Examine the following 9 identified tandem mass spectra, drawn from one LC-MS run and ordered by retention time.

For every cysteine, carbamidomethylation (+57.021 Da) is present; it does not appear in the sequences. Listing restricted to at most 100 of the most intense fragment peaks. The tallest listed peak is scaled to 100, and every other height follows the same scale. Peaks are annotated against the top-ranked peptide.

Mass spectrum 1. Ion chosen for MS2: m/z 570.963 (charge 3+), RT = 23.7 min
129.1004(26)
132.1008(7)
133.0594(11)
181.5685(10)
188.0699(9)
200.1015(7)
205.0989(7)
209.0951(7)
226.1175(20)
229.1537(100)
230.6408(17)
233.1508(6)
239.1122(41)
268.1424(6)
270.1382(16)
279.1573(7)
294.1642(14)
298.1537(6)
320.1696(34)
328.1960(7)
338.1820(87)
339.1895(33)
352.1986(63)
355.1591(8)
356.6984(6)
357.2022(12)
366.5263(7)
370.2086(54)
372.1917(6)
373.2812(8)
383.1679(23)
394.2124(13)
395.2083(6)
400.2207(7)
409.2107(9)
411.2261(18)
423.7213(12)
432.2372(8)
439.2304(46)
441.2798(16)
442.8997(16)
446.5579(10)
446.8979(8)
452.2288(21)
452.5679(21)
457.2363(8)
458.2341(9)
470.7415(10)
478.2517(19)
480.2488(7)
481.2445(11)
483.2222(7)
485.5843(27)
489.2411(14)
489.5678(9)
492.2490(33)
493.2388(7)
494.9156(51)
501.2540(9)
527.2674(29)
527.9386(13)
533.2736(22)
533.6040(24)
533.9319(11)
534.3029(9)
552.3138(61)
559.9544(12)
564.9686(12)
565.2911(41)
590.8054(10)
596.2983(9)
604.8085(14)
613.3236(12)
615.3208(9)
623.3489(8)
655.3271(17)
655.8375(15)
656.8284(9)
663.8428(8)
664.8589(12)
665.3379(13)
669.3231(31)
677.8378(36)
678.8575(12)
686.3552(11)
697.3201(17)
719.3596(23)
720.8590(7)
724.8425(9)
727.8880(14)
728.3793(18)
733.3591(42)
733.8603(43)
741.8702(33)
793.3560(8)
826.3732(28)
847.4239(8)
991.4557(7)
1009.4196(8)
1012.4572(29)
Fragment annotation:
mz,ion
132.1008,y1
229.1537,y2
664.8589,y11²⁺
268.1424,b2
383.1679,b3
270.1382,b4²⁺
432.2372,b7²⁺
613.3236,b10²⁺
677.8378,b11²⁺
741.8702,b12²⁺
596.2983,y5-H2O
423.7213,b7-NH3²⁺
492.2490,b8-NH3²⁺
604.8085,b10-NH3²⁺
669.3231,b11-NH3²⁺
733.3591,b12-NH3²⁺
564.9686,prec-H2O³⁺
565.2911,prec-NH3³⁺
355.1591,int(PQE)
483.2222,int(PQEQ)
733.8603,b12-NH3²⁺+i
Best candidate: (pyro)-QRDRPARHPQEQPL
Est. probability: 0.99
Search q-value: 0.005 | Measured neutral mass: 1709.867 Da | Order taken from the database: Q1-R2, P5-R7, H8-Q10

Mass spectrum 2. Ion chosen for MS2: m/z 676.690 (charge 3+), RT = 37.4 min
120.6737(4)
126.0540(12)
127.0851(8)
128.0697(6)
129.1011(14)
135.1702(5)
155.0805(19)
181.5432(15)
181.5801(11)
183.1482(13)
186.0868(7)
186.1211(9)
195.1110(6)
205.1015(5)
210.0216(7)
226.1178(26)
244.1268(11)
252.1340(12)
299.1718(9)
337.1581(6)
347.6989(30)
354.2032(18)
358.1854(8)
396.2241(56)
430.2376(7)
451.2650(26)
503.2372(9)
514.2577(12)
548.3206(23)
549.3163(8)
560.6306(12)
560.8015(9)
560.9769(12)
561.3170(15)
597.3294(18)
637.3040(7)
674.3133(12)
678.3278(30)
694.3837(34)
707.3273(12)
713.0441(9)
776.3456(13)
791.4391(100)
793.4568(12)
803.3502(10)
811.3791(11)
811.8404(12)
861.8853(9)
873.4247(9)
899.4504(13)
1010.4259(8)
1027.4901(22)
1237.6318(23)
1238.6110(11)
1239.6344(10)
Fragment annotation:
mz,ion
244.1268,y2
597.3294,y6
299.1718,y6²⁺
694.3837,y7
347.6989,y7²⁺
791.4391,y8
396.2241,y8²⁺
155.0805,b2
252.1340,b3
674.3133,b8
899.4504,b10
1027.4901,b11
1237.6318,b13
226.1178,y2-H2O
127.0851,a2
195.1110,int(PP)
451.2650,int(PPAGK)
548.3206,int(PPPAGK)
Best candidate: GPPPPGGNPQQPLPPPAGKPQ
Est. probability: 0.90
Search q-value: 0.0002 | Measured neutral mass: 2027.048 Da | Order taken from the database: G1-P2, P4-N8, P9-Q10, P12-L13, P16-K19, P20-Q21

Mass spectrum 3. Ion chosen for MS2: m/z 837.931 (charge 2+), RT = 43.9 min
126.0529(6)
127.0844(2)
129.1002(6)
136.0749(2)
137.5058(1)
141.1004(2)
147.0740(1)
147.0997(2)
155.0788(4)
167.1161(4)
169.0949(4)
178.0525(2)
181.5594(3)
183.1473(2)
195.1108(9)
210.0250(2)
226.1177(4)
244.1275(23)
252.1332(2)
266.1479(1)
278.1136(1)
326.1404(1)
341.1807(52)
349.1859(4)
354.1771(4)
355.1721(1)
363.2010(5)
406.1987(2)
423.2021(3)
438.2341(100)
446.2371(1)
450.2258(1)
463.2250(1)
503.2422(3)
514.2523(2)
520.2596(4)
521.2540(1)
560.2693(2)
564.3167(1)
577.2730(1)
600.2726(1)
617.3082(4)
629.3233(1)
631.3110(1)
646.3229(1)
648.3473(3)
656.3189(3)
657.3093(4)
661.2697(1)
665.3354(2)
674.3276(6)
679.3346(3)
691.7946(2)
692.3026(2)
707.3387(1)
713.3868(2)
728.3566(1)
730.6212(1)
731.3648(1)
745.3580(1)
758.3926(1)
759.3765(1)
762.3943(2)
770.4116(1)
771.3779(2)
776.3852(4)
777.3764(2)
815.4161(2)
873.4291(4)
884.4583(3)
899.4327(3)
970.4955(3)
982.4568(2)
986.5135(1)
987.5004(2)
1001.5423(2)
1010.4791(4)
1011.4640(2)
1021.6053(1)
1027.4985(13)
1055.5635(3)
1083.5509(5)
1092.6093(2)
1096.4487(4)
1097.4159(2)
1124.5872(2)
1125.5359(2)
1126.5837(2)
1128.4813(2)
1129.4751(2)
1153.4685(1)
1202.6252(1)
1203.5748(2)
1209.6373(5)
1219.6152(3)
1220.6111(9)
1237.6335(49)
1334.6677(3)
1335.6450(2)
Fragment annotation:
mz,ion
147.0740,y2
244.1275,y3
341.1807,y4
438.2341,y5
1001.5423,y10
155.0788,b2
252.1332,b3
349.1859,b4
446.2371,b5
674.3276,b8
771.3779,b9
899.4327,b10
1027.4985,b11
1237.6335,b13
1334.6677,b14
226.1177,y3-H2O
656.3189,b8-H2O
657.3093,b8-NH3
1010.4791,b11-NH3
1219.6152,b13-H2O
1220.6111,b13-NH3
127.0844,a2
1209.6373,a13
141.1004,int(PA-CO)
167.1161,int(PP-CO)
169.0949,int(PA)
195.1108,int(PP)
266.1479,int(PPA)
354.1771,int(PQQ)
363.2010,int(PPPA)
Best candidate: GPPPPGGNPQQPLPPPAG
Est. probability: 0.98
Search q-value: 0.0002 | Measured neutral mass: 1673.847 Da | Order taken from the database: G1-P2, G6-N8, P12-L13, A17-G18

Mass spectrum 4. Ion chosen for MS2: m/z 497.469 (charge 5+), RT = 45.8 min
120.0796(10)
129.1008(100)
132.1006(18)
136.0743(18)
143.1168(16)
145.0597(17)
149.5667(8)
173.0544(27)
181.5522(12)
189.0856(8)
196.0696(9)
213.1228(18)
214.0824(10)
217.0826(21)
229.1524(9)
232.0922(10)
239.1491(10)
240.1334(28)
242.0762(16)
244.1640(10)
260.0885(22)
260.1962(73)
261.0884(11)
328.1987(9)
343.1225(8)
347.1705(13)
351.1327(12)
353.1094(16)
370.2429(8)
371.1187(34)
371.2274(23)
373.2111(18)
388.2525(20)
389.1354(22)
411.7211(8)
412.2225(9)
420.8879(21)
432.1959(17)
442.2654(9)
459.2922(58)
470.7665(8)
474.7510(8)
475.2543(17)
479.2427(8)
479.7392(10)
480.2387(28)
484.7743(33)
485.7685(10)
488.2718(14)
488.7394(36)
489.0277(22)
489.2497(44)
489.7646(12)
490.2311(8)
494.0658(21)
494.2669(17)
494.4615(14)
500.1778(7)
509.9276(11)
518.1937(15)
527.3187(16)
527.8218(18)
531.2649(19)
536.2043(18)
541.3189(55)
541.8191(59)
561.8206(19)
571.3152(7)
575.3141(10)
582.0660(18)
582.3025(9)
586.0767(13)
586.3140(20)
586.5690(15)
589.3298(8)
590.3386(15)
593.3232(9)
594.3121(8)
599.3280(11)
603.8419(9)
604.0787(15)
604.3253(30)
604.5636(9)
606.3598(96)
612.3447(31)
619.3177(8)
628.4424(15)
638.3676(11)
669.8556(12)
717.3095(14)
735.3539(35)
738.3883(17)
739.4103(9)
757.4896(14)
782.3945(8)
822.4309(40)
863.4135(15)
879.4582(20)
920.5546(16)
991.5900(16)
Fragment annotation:
mz,ion
132.1006,y1
628.4424,y5
757.4896,y6
920.5546,y7
991.5900,y8
561.8206,y9²⁺
612.3447,y10²⁺
669.8556,y11²⁺
738.3883,y18³⁺
531.2649,b5
420.8879,b11³⁺
782.3945,b14²⁺
370.2429,y6-H2O²⁺
603.8419,y10-NH3²⁺
494.0658,prec-NH3⁵⁺
136.0743,imm(Y)
494.2669,prec-NH3⁵⁺+i
Best candidate: AAKMEVKKCVDTMAYEKRVLI
Est. probability: 0.90
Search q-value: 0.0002 | Measured neutral mass: 2482.309 Da | Order taken from the database: A1-K3, M4-E5, V6-V10, K17-L20

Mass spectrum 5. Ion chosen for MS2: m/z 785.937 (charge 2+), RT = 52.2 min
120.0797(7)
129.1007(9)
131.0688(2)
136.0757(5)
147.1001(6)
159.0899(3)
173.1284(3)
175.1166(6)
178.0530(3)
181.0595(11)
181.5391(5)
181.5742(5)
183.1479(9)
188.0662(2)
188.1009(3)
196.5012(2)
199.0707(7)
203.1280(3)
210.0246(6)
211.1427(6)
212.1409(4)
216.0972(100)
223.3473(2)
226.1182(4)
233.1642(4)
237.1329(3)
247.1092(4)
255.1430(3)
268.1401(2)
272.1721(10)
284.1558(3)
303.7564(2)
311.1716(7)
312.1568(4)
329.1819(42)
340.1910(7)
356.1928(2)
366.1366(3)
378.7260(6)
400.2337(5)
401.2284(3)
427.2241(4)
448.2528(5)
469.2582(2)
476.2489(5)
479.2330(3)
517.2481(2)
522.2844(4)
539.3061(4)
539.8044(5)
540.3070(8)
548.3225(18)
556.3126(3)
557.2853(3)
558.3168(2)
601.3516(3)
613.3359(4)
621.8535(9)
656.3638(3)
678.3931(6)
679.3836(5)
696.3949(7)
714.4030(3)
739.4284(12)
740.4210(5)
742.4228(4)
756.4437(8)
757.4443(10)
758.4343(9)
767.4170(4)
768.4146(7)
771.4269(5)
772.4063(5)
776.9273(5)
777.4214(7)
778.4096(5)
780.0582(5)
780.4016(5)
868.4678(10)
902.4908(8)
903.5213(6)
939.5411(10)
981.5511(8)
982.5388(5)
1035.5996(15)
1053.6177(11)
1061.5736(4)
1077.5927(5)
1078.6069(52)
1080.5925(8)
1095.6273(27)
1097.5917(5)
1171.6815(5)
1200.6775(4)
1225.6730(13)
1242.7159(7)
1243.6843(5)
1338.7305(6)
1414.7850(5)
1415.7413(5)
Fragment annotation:
mz,ion
175.1166,y1
272.1721,y2
400.2337,y3
756.4437,y6
378.7260,y6²⁺
1095.6273,y9
548.3225,y9²⁺
1242.7159,y10
621.8535,y10²⁺
678.3931,y11²⁺
742.4228,y12²⁺
216.0972,b2
329.1819,b3
476.2489,b4
255.1430,y2-NH3
539.3061,y4-NH3
739.4284,y6-NH3
868.4678,y7-NH3
981.5511,y8-NH3
1078.6069,y9-NH3
539.8044,y9-NH3²⁺
1225.6730,y10-NH3
613.3359,y10-NH3²⁺
1338.7305,y11-NH3
199.0707,b2-NH3
311.1716,b3-H2O
312.1568,b3-NH3
188.1009,a2
448.2528,a4
776.9273,prec-H2O²⁺
777.4214,prec-NH3²⁺
183.1479,int(PL-CO)
211.1427,int(PL)
226.1182,int(QP)
540.3070,int(PLESI)
120.0797,imm(F)
Best candidate: SQLFPLESIRQPR
Est. probability: 0.99
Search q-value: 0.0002 | Measured neutral mass: 1569.859 Da | Order taken from the database: P5-E7, S8-R10

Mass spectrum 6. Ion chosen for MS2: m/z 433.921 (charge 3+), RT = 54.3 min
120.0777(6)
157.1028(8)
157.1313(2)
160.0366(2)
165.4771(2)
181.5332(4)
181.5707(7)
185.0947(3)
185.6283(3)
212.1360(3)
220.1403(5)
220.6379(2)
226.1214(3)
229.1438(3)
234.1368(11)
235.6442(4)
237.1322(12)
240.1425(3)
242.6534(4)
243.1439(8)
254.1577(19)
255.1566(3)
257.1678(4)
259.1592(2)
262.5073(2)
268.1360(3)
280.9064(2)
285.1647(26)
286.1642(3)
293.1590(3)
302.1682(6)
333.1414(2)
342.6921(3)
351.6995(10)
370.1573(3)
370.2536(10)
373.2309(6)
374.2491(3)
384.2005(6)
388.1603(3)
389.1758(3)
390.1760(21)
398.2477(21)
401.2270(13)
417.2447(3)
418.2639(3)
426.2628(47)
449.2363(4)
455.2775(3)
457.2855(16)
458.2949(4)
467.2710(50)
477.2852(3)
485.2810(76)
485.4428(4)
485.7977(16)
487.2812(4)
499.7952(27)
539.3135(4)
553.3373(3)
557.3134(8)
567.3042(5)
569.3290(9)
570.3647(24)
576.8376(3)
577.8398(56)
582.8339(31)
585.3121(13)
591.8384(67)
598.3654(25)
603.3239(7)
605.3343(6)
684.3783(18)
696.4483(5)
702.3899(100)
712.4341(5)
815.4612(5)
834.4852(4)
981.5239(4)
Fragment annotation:
mz,ion
302.1682,y3
449.2363,y4
605.3343,y5
702.3899,y6
351.6995,y6²⁺
815.4612,y7
285.1647,b2
398.2477,b3
485.2810,b4
243.1439,b4²⁺
598.3654,b5
426.2628,b7²⁺
499.7952,b8²⁺
591.8384,b10²⁺
684.3783,y6-H2O
342.6921,y6-H2O²⁺
268.1360,b2-NH3
467.2710,b4-H2O
234.1368,b4-H2O²⁺
834.4852,b7-NH3
539.3135,b9-H2O²⁺
582.8339,b10-H2O²⁺
257.1678,a2
370.2536,a3
457.2855,a4
570.3647,a5
254.1577,int(PR)
401.2270,int(PRF)
585.3121,int(PRFPS)
120.0777,imm(F)
Best candidate: RQLSLPRFPSV
Est. probability: 0.99
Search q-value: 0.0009 | Measured neutral mass: 1298.741 Da | Order taken from the database: R1-Q2, P9-S10

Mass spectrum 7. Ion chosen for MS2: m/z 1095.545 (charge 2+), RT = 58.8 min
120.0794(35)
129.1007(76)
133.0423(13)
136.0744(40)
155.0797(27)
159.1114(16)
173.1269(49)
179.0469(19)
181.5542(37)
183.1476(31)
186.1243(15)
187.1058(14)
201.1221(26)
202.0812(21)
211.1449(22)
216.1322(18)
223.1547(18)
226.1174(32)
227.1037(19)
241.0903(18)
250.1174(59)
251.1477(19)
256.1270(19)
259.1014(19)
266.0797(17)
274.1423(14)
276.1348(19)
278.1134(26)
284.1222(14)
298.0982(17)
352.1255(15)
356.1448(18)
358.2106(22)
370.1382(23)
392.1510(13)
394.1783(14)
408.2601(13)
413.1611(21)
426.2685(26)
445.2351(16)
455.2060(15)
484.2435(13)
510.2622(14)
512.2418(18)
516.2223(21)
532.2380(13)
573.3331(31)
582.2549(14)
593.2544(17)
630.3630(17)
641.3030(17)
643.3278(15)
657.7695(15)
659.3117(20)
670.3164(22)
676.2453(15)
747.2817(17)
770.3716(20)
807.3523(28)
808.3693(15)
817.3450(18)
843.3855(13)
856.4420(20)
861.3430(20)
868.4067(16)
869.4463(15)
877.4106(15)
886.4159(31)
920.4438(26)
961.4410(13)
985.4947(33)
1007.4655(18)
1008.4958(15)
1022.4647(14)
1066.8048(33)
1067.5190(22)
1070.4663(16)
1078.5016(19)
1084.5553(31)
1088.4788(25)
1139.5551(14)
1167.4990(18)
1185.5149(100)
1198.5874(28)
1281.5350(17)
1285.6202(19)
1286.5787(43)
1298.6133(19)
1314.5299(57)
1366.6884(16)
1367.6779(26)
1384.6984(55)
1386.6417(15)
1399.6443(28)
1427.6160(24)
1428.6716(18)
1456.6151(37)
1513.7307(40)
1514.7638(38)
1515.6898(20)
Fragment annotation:
mz,ion
216.1322,b2
426.2685,b4
573.3331,b5
630.3630,b6
856.4420,b8
985.4947,b9
1084.5553,b10
1198.5874,b11
1285.6202,b12
643.3278,b12²⁺
1384.6984,b13
1513.7307,b14
886.4159,b17²⁺
408.2601,b4-H2O
1067.5190,b10-NH3
1366.6884,b13-H2O
1367.6779,b13-NH3
877.4106,b17-H2O²⁺
120.0794,imm(F)
Best candidate: KSPIFGPEEVNSVEGNSVSIT
Est. probability: 0.99
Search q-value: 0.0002 | Measured neutral mass: 2189.075 Da | Order taken from the database: K1-S2, P3-I4, P7-E8, G15-S17, V18-T21

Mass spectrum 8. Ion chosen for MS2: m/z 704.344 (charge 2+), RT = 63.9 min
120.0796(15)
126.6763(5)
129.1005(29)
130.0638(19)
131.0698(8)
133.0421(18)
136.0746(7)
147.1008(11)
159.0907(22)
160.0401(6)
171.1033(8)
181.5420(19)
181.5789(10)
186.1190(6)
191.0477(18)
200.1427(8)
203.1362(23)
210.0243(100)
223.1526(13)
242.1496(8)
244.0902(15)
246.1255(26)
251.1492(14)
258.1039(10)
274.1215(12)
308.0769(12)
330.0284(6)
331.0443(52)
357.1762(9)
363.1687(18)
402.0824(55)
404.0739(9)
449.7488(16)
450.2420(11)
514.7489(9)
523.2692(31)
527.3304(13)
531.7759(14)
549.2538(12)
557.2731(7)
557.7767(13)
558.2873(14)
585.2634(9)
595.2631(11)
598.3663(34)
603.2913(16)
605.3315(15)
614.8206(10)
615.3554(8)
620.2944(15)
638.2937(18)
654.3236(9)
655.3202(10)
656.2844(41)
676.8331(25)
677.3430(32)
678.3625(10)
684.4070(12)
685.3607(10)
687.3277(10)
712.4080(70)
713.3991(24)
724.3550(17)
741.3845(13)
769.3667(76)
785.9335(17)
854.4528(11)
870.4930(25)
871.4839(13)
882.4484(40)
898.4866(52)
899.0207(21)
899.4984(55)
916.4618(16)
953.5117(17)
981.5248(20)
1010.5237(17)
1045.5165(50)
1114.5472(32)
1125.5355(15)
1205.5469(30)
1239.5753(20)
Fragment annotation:
mz,ion
203.1362,y2
363.1687,y3
527.3304,b5
598.3663,b6
712.4080,b7
898.4866,b8
449.7488,b8²⁺
1045.5165,b9
523.2692,b9²⁺
1205.5469,b10
603.2913,b10²⁺
981.5248,b9-CH4SO
514.7489,b9-NH3²⁺
870.4930,a8
133.0421,imm(C(cam))
159.0907,imm(W)
Best candidate: RGISLANWM(ox)CLA
Est. probability: 0.99
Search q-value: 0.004 | Measured neutral mass: 1406.673 Da | Order taken from the database: R1-L5, L11-A12

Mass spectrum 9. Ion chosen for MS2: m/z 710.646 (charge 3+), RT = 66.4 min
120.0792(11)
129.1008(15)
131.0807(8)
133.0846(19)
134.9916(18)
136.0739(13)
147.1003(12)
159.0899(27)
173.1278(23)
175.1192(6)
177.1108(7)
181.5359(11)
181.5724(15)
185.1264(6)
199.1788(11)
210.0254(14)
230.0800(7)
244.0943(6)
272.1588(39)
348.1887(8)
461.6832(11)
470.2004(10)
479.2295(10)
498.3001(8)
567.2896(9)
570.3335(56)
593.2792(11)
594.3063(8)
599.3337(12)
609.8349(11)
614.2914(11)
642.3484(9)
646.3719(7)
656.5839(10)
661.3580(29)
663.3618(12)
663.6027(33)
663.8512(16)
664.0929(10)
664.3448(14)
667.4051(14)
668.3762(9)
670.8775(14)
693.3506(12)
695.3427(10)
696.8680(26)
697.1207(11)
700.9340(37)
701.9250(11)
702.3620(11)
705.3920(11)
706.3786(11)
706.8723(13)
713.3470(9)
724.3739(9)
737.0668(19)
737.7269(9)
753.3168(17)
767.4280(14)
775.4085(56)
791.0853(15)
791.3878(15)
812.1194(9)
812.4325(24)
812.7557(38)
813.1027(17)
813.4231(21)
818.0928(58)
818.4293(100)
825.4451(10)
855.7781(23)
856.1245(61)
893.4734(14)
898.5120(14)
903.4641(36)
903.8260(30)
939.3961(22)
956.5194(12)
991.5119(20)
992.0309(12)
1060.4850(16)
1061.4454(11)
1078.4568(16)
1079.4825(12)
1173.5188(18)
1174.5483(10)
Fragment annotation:
mz,ion
348.1887,y3
479.2295,y4
593.2792,y5
753.3168,y6
939.3961,y7
470.2004,y7²⁺
614.2914,b5
713.3470,b6
1078.4568,b9
461.6832,y7-NH3²⁺
695.3427,b6-H2O
1060.4850,b9-H2O
136.0739,imm(Y)
159.0899,imm(W)
Best candidate: LMMHTVYDSIWCNMKSN
Est. probability: 0.90
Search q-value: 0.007 | Measured neutral mass: 2128.916 Da | Order taken from the database: L1-T5, Y7-S9, K15-N17

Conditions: The sample analysed here came from Homo sapiens. Endogenous (native) tear fluid peptides were profiled to characterise circulating O-glycopeptides and how O-glycan proximity affects proteolytic cleavage. Tear fluid from two individual donors and one pooled sample was analysed label-free without enzymatic digestion. Experimental condition: material: tear fluid; extract: endogenous peptides (10 kDa filtrate). The peptides went into the measurement without being digested by a protease. The fragmentation method was HCD, and the measurements were made on Orbitrap Eclipse.